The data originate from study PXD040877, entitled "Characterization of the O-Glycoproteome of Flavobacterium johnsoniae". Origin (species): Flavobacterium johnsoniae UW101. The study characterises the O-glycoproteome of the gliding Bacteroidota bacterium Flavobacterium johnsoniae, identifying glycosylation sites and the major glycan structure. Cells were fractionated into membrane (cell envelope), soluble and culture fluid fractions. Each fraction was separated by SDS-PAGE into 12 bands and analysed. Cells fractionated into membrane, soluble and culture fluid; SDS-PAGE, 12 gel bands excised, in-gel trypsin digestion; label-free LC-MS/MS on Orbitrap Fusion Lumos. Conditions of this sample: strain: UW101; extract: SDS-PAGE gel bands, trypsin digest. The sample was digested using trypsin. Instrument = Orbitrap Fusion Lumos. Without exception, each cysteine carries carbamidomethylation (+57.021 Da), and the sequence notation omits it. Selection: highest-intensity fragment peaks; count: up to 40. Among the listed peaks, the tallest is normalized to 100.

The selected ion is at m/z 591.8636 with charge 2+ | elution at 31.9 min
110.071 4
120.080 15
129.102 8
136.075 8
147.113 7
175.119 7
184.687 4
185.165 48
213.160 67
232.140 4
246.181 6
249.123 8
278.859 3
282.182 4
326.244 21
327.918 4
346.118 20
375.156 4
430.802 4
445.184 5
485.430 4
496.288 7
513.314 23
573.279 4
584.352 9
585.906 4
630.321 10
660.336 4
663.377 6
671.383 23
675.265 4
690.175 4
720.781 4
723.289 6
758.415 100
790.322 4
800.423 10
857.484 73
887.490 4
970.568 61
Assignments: [(175.119, "y(1) +R"), (513.314, "y(4) +PQI"), (584.352, "y(5) +A"), (671.383, "y(6) +S"), (758.415, "y(7) +S"), (857.484, "y(8) +V"), (970.568, "y(9) +I"), (213.160, "b(2) +IV"), (326.244, "b(3) +I"), (496.288, "y(4)-NH3"), (185.165, "a(2)")]
Peptide matches: {"IVIVSSAPQIR": "confident"}
Modifications: none; Formula: C53H95N15O15; Calculated monoisotopic mass: 1181.7132 Da; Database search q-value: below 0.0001; Protein's organism: Flavobacterium johnsoniae